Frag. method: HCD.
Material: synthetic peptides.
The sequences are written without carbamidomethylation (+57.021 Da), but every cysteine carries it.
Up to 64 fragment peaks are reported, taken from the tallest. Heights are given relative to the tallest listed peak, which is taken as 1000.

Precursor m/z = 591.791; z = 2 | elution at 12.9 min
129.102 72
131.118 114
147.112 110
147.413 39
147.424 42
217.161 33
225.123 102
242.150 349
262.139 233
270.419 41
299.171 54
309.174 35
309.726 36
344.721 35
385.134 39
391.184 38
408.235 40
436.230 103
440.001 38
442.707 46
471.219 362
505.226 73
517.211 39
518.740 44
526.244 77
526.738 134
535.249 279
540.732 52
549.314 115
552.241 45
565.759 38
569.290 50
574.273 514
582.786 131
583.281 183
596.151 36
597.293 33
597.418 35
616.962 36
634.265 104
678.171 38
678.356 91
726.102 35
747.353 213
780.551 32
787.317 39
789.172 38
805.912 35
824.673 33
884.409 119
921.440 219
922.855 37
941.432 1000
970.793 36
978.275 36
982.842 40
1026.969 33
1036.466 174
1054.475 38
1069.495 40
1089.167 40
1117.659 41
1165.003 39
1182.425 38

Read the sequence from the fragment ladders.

The precursor ion at m/z 591.791 carries charge 2+, so its neutral mass is 1181.567 Da.

y-ion series, C-terminus onward, starting at 19.018 (water plus a proton):
y1 147.112: +128.094 = K
y2 262.139: +115.027 = D
y3 391.184: +129.045 = E
y4 505.226: +114.042 = N
y5 634.265: +129.039 = E
y6 747.353: +113.088 = L/I
y7 884.409: +137.056 = H
y8 941.432: +57.023 = G
y9 1069.495: +128.063 = Q
Delta mass, final y ion to intact peptide (MH+): 113.08 = L/I

b-ion ladder, read starting at the N-terminus, from a single proton (1.007):
b2 242.150: +241.143 = a gap that may be L/I + Q (this step gives no order)
b3 299.171: +57.021 = G
b4 436.230: +137.059 = H
b5 549.314: +113.084 = L/I
b6 678.356: +129.042 = E
b8 921.440: +243.084 = a gap that may be D + Q, or E + N, or G + W (this step gives no order)
b9 1036.466: +115.026 = D
The gap from the last b ion to the whole peptide (MH+, less water) is 128.10, which corresponds to K

The spectrum is assigned to LQGHLENEDK, calculated mass 1181.568 Da. The masses do not tell L from I, so that choice is not read from the ladders.

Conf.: 0.99
Fragment matches:
* 941.432 = y8
* 471.219 = y8^2+
* 242.150 = b2
* 535.249 = y9^2+
* 262.139 = y2
* 921.440 = b8
* 747.353 = y6
* 583.281 = precursor-NH3^2+
* 1036.466 = b9
* 526.738 = y9-NH3^2+
* 582.786 = precursor-H2O^2+
* 884.409 = y7
* 549.314 = b5
* 147.112 = y1
* 634.265 = y5
* 436.230 = b4
* 225.123 = b2-NH3
* 678.356 = b6
* 526.244 = y9-H2O^2+
* 505.226 = y4
* 129.102 = y1-H2O
* 299.171 = b3
* 442.707 = y7^2+
* 518.740 = b9^2+
* 408.235 = a4
* 1069.495 = y9
* 391.184 = y3